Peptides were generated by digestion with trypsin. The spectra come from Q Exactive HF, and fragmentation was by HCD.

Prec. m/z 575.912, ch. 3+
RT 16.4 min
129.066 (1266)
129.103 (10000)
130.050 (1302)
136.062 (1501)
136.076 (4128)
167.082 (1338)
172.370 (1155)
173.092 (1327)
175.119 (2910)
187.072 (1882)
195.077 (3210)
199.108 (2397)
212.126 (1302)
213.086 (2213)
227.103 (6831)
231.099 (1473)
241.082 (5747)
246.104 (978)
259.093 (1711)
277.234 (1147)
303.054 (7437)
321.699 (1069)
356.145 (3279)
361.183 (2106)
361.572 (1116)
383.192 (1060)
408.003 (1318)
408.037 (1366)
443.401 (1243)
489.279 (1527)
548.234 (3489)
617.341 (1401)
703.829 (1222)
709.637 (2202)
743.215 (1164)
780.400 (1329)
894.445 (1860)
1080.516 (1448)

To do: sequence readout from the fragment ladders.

For precursor m/z 575.912 and charge 3+: neutral mass 1724.714 Da.

y ladder, read from the C-terminal end, beginning with water plus a proton (19.018):
y1 175.119: +156.101 = R
y? 361.183: +186.064 = a gap that may be W, or A + D, or E + G (this step gives no order)
y? 489.279: +128.096 = K
y? 617.341: +128.062 = Q
y? 780.400: +163.059 = Y
y? 894.445: +114.045 = N
y? 1080.516: +186.071 = a gap that may be W, or A + D, or E + G (this step gives no order)
The last y ion falls 645.21 short of MH+, which corresponds to an unassigned stretch

These steps get as far as {645.21}{186.071}NYQK{186.064}R, leaving the gaps open.

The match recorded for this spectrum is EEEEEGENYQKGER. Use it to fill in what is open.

645.21 Da is EEEEE, whose residues add up to 645.213.
186.071 Da is GE, whose residues add up to 186.064.
186.064 Da is GE, whose residues add up to 186.064.
The whole peptide comes to 1724.713 Da, against 1724.714 measured.

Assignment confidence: 0.99
Annotated peaks: 241.082 b2-H2O, 136.076 immonium Y, 175.119 y1, 361.183 y3, 894.445 y7, 259.093 b2, 489.279 y4, 231.099 a2, 1080.516 y9, 617.341 y5, 780.400 y6